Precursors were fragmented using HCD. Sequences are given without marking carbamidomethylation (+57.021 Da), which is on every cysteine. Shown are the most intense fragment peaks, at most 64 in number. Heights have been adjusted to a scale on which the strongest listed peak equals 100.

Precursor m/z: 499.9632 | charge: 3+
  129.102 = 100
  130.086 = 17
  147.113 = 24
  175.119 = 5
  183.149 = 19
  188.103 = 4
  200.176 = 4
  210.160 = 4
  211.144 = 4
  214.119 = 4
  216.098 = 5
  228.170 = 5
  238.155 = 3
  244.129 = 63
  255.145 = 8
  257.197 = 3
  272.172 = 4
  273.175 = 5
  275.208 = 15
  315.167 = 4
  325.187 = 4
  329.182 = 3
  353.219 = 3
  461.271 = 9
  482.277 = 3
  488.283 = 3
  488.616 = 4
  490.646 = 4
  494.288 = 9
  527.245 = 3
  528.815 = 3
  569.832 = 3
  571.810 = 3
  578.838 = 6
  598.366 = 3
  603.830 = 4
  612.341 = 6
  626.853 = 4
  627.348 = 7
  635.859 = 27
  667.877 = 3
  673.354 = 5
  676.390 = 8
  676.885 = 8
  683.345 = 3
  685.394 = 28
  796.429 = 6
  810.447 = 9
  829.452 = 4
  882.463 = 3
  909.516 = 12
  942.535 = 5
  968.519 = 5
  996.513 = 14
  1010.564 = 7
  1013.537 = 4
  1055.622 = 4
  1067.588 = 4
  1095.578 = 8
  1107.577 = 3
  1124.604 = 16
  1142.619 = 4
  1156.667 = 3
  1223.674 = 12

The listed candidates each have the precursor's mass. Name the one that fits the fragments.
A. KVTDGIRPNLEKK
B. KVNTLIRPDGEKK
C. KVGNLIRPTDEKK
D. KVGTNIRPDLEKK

Candidate B: KVNTLIRPDGEKK.

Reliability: 0.99
Fragment ions: y1 147.113, y2 275.208, y4 461.271, y6 673.354, y7 829.452, y8 942.535, y9 1055.622, y10 1156.667, y10²⁺ 578.838, y11²⁺ 635.859, y12²⁺ 685.394, b2 228.170, b11 1223.674, b11²⁺ 612.341, b12²⁺ 676.390, y1-H2O 129.102, y1-NH3 130.086, y2-H2O 257.197, y10-H2O²⁺ 569.832, y11-H2O²⁺ 626.853, y11-NH3²⁺ 627.348, y12-NH3²⁺ 676.885, b2-H2O 210.160, b2-NH3 211.144, b3-NH3 325.187, b11-NH3²⁺ 603.830, b12-NH3²⁺ 667.877, a2 200.176, precursor-NH3³⁺ 494.288, internal VNT 315.167, internal NTL 329.182, internal PDGEK 527.245